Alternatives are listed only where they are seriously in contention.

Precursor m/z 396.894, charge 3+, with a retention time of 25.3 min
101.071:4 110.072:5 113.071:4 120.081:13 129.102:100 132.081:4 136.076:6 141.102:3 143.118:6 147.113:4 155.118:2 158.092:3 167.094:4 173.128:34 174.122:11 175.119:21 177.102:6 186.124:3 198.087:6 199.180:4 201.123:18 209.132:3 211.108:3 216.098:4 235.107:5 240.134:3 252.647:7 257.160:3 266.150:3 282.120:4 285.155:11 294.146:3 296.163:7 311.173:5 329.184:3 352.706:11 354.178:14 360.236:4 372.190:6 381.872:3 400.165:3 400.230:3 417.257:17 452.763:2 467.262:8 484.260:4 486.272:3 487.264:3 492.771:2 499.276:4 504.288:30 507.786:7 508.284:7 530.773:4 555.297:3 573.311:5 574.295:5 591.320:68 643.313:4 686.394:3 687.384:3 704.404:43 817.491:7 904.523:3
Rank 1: (+57.02)-VQSILSSGGKR
Reliability: more likely than not, 75%
Fragment assignments: 175.119 [y1+]; 360.236 [y3+]; 417.257 [y4+]; 209.132 [y4++]; 504.288 [y5+]; 252.647 [y5++]; 591.320 [y6+]; 296.163 [y6++]; 704.404 [y7+]; 352.706 [y7++]; 817.491 [y8+]; 904.523 [y9+]; 452.763 [y9++]; 285.155 [b2+]; 372.190 [b3+]; 507.786 [b10++]; 158.092 [y1-NH3+]; 400.230 [y4-NH3+]; 487.264 [y5-NH3+]; 573.311 [y6-H2O+]; 574.295 [y6-NH3+]; 686.394 [y7-H2O+]; 687.384 [y7-NH3+]; 508.284 [y10-NH3++]; 354.178 [b3-H2O+]; 467.262 [b4-H2O+]; 129.102 [a1+]; 257.160 [a2+]; 173.128 [int. SI-CO]; 186.124 [int. GK]; 198.087 [int. QS-H2O]; 201.123 [int. SI]; 216.098 [int. QS]; 311.173 [int. QSI-H2O]; 329.184 [int. QSI]; 101.071 [Imm-Q]

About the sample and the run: The sample derives from Equus caballus. The study examines how the proteome and transcriptome of the equine embryo change during maternal recognition of pregnancy. Embryos were collected by uterine flushing from mares on days 10 to 13 after ovulation, and proteins were compared mainly between small (≤5 mm) and large (≥7 mm) embryos. Sample details: material: embryo (conceptus). Peptides were produced with trypsin as the protease. Instrument: Q Exactive HF, HCD.